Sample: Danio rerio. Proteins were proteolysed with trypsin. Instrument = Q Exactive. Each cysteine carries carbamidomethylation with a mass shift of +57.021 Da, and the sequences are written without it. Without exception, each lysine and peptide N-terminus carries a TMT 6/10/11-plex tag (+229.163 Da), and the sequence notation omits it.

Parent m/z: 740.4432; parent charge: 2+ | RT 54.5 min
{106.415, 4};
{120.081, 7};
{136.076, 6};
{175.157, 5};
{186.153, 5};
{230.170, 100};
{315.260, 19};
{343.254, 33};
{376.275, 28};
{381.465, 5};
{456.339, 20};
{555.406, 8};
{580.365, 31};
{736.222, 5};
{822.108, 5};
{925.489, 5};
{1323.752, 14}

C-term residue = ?
Residue: lysine (K).

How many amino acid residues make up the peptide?
Residues: 9.

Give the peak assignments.
376.275 [y1+ +K]; 580.365 [y3+ +GF]; 925.489 [y6+ +ETD]; 343.254 [b1+ +I]; 456.339 [b2+ +L]; 555.406 [b3+ +V]; 315.260 [a1+]; 120.081 [F immonium]; 230.170 [whole tag]

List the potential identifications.
#1 ILVETDGFK (prob. 99%)